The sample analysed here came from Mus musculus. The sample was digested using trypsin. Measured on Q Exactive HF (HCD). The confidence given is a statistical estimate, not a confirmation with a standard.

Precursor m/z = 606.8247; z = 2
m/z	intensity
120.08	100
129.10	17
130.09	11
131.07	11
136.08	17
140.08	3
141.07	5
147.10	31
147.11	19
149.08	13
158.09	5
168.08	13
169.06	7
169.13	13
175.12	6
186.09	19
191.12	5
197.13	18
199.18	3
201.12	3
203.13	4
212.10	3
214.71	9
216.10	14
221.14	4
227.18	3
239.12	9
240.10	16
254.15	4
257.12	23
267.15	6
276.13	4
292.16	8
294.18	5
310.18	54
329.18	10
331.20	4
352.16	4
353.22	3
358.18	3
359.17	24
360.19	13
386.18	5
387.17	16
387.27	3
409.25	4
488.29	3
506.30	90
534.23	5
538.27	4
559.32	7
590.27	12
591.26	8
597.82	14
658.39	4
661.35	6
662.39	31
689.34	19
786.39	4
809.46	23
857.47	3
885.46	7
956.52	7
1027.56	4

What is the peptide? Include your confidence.
1. QGAFFGVPVYK	99%

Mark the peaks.
mz,ion
147.11,y1
310.18,y2
409.25,y3
506.30,y4
662.39,y6
809.46,y7
956.52,y8
1027.56,y9
186.09,b2
257.12,b3
129.10,y1-H2O
130.09,y1-NH3
292.16,y2-H2O
488.29,y4-H2O
168.08,b2-H2O
169.06,b2-NH3
239.12,b3-H2O
240.10,b3-NH3
386.18,b4-H2O
387.17,b4-NH3
590.27,b6-H2O
689.34,b7-H2O
786.39,b8-H2O
885.46,b9-H2O
158.09,a2
597.82,prec-H2O 2+
169.13,internal VP-CO
197.13,internal VP
254.15,internal GVP
276.13,internal GAF
352.16,internal FFG
353.22,internal GVPV
360.19,internal PVY
120.08,immonium F
136.08,immonium Y

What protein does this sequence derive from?
Pregnancy zone protein (Pzp, Q61838), residues 627 to 637.

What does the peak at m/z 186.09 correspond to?
The peak at m/z 186.09 is b2: the first 2 residues (QG), charge 1+.

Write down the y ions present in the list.
y1, y2, y3, y4, y6, y7, y8 and y9.